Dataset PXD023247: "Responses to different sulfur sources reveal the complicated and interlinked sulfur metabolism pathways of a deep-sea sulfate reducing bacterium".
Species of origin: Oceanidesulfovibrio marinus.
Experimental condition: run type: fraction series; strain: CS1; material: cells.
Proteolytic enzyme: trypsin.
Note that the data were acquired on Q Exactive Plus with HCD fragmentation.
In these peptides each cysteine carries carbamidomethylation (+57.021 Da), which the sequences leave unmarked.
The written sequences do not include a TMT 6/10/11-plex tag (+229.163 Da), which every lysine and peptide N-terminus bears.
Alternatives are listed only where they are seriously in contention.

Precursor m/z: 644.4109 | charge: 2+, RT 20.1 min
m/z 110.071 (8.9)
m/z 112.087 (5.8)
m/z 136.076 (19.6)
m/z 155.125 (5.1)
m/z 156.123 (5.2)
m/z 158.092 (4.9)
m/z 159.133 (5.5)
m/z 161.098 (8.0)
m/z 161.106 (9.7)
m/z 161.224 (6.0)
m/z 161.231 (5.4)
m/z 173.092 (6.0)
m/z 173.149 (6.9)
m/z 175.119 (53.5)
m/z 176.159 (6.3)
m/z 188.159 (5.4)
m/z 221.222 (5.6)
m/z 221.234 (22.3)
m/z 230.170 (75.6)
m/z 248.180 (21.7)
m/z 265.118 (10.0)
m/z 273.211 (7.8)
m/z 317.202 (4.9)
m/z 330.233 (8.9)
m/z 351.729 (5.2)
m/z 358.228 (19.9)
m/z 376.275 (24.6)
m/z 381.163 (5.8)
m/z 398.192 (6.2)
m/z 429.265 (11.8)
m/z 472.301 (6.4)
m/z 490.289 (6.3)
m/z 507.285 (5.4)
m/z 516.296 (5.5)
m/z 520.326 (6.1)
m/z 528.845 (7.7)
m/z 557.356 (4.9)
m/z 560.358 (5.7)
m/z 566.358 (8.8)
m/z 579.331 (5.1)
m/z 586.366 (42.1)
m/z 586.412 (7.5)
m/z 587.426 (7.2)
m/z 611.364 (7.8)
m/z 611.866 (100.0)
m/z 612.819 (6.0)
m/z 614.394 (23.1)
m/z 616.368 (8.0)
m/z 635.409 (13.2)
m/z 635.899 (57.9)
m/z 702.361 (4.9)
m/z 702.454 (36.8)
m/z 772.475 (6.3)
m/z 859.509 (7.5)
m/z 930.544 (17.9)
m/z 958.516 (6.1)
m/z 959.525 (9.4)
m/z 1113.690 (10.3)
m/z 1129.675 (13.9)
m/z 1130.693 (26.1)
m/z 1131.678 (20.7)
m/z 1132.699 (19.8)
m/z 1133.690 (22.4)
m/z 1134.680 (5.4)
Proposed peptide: KDVAALGR 98%
Modified residues: only the fixed ones; Precursor mass error: -0.3 ppm; Matched intensity: 34%; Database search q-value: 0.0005
Ions assigned:
m/z 112.09: immonium R-NH3
m/z 158.09: y(1)-NH3
m/z 175.12: y(1)
m/z 230.17: intact tag
m/z 472.30: b(5) 2+
m/z 520.33: b(6)-NH3 2+
m/z 528.85: b(6) 2+
m/z 557.36: b(7) 2+
m/z 586.37: y(6)
m/z 587.43: b(1)
m/z 635.41: p-H2O 2+
m/z 635.90: p-NH3 2+
m/z 702.45: b(2)